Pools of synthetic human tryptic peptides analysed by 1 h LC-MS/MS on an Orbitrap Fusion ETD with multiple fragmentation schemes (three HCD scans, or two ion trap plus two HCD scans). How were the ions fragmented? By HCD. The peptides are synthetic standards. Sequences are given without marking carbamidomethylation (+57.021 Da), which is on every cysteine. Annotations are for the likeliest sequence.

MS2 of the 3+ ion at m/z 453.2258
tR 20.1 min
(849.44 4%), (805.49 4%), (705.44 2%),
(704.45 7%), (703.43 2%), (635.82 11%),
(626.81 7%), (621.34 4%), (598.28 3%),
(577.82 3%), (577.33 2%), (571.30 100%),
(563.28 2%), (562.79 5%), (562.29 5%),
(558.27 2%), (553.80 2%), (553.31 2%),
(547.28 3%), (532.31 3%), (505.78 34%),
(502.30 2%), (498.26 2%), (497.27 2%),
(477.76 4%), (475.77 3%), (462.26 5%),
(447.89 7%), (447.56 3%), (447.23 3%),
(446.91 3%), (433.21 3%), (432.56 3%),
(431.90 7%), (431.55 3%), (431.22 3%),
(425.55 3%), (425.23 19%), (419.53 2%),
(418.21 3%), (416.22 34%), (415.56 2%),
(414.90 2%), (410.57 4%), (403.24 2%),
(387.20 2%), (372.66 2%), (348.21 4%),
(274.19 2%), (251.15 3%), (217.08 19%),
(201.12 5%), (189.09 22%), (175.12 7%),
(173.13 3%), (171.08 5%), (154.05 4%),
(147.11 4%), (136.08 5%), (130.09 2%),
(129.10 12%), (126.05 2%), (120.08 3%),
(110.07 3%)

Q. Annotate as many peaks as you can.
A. imm. H at 110.07; SI-CO internal at 173.13; y1 at 175.12; a2 at 189.09; SI internal at 201.12; b2 at 217.08; IH internal at 251.15; y5 2+ at 348.21; precursor-H2O 3+ at 447.23; precursor-H2O 3+ 13C at 447.56; y7 2+ at 462.26; y8-NH3 2+ at 497.27; y8 2+ at 505.78; y9-H2O 2+ at 562.29; y9-NH3 2+ at 562.79; y9 2+ at 571.30; y10-H2O 2+ at 626.81; y10 2+ at 635.82

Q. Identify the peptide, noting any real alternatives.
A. SEMSIDRNIHR
Posterior probability: 99%
Alternative assignments: -